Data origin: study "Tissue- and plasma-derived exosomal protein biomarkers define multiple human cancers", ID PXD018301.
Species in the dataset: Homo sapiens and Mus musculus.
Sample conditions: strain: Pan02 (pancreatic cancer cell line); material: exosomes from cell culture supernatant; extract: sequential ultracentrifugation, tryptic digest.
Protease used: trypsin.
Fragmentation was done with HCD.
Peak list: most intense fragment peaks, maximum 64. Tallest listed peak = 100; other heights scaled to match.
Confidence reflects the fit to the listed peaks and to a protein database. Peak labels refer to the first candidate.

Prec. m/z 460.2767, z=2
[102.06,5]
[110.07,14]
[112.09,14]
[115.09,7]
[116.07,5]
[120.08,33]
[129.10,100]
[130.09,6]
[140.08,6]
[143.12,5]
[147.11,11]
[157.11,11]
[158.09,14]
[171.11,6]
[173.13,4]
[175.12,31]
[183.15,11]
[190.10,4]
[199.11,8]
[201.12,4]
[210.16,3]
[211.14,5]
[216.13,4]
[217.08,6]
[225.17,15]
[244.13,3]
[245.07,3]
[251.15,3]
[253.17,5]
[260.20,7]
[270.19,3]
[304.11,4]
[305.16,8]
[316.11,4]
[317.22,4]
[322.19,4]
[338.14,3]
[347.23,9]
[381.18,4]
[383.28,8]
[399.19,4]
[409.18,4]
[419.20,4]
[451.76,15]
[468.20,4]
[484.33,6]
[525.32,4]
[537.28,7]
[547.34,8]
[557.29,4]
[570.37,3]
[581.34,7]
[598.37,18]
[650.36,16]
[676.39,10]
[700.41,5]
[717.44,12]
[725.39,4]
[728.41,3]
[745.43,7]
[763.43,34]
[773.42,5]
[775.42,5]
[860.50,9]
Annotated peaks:
F immonium 120.08
y1 175.12
b5 598.37
y5 650.36
parent-NH3++ 451.76
y1-NH3 158.09
R-NH3 immonium 112.09
a6 717.44
y1-H2O 157.11
b3 383.28
y2-NH3 305.16
b6 745.43
y4 537.28
b5-NH3 581.34
b4 484.33
b2-NH3 253.17
y2 322.19
y3-NH3 419.20
b2 270.19
a5 570.37
b6-NH3 728.41
Best hit: RLLTNFR, probability 0.99
PTMs: none
Monoisotopic mass: 918.5399 Da
Precursor error: -1.2 ppm
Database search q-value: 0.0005
Precursor neutral mass: 918.539 Da
Stretches of unproven order: R1-L2
Probably mixed in: KLDEAVAEAHLGK (3+), giving y1 147.11, y3 317.22, y5 525.32, b5 557.29, y7 725.39